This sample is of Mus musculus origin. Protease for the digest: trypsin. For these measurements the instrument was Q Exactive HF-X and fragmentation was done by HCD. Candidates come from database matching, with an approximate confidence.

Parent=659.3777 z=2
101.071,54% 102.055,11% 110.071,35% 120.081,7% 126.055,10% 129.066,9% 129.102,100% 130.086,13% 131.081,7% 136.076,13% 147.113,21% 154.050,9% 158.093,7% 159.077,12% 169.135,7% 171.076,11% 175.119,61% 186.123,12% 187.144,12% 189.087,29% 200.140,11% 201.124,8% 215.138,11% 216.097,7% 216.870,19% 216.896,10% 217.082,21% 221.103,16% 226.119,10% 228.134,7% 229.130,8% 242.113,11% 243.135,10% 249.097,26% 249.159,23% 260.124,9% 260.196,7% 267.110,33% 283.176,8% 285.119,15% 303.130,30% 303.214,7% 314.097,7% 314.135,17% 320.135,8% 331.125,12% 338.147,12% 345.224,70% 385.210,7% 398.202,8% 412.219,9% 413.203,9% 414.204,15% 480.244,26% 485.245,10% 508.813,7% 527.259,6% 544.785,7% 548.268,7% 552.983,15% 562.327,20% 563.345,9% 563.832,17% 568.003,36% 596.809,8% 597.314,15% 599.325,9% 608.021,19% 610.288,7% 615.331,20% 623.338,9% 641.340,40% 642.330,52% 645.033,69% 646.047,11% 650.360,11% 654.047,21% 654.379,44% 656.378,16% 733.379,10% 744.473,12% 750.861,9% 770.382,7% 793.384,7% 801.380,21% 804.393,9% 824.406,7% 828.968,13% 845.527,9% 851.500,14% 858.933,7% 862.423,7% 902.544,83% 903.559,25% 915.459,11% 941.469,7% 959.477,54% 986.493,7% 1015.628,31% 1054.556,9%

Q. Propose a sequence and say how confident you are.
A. SSQIGTSQLLKR
Confidence: 99%

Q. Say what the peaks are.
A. y1 175.12; y2 303.21; y6 744.47; y7 845.53; y8 902.54; y9 1015.63; b3 303.13; y1-NH3 158.09; y10-H2O++ 563.35; y10-NH3++ 563.83; b3-H2O 285.12; b4-H2O 398.20; imm(Q) 101.07

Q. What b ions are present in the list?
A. b3.

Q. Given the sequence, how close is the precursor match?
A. Against the calculated m/z of 659.3779, the error is -0.3 ppm.

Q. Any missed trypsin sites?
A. Uncut after K11; total 1.

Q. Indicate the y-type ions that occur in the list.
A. y1, y2, y6, y7, y8 and y9.